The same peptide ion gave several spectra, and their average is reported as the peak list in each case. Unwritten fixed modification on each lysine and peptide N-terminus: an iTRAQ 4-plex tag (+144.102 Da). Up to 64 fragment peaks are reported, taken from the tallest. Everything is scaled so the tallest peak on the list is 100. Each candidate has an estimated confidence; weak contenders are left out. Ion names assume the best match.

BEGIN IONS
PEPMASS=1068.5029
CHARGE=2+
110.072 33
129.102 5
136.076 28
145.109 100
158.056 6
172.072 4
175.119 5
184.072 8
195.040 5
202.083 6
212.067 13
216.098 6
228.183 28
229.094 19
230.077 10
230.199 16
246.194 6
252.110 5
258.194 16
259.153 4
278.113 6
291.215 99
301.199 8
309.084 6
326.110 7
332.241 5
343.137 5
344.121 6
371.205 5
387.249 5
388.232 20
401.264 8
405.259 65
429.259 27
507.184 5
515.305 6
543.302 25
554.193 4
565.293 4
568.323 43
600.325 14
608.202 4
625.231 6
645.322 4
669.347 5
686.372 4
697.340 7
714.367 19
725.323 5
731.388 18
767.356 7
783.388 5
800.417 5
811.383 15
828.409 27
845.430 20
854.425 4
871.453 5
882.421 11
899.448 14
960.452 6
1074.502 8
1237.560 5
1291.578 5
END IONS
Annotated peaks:
y1 +K	291.215
y2 +N	405.259
y3 +Y	568.323
y4 +Y	731.388
y5 +N	845.430
y6 +D	960.452
y7 +N	1074.502
y8 +Y	1237.560
b1 +I	258.194
b3 +GN	429.259
b4 +N	543.302
b5 +G	600.325
b6 +N	714.367
b7 +N	828.409
b8 +A	899.448
b11 +YND	1291.578
y2-H2O	387.249
y2-NH3	388.232
b6-NH3	697.340
b7-NH3	811.383
b8-NH3	882.421
a1	230.199
a3	401.264
a4	515.305
a6	686.372
a7	800.417
a8	871.453
int(GN)	172.072
int(ND-CO)	202.083
int(NN)	229.094
int(ND)	230.077
int(YN)	278.113
int(GNNG)	343.137
int(NDN)	344.121
int(YNDN)	507.184
Y immonium	136.076
whole tag	145.109
Proposed peptides:
  IGNNGNNAYNDNYYNK | 99%
Calculated mass: 2134.9912 Da; Order not fixed by the main ion series: G2-N3

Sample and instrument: The specimen is from Plasmodium falciparum. Fragmentation technique: HCD.